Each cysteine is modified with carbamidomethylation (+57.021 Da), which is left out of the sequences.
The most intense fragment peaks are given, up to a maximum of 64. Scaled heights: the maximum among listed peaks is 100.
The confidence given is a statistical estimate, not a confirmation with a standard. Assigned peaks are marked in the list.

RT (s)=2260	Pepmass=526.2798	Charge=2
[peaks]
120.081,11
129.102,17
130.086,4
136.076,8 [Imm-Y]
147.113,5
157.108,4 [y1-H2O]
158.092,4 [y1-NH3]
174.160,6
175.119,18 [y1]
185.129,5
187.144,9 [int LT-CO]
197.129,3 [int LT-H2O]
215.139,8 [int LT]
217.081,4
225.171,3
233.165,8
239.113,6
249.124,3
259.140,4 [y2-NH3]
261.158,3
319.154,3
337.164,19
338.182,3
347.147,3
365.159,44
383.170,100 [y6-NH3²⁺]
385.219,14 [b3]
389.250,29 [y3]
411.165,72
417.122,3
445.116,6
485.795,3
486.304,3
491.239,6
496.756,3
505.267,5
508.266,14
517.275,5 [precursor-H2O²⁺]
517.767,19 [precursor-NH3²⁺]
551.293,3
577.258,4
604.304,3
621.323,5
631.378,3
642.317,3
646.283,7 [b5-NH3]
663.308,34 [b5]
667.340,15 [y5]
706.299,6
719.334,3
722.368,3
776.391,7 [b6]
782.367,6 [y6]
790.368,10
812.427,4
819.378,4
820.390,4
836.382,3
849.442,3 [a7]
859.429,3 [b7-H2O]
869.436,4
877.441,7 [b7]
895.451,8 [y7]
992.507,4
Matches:
1) RIDYDLTR (99%)
Mods: none | Formula: C45H74N14O15 | Mass error: -0.7 ppm | Backbone bonds with an ion: 6 of 7 | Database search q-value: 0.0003 | Source protein: Gvp36p (GVP36, Q5A473) | Residues: 214-221 | Protein's organism: Candida albicans

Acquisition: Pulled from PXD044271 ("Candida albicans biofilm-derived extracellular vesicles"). Taxonomy: Candida albicans. Conditions of this sample: strain: SC5314; material: biofilm-derived extracellular vesicles; medium: RPMI 1640 with HEPES; time: 48 h biofilm growth. Cleavage enzyme: trypsin. MS used: Q Exactive HF.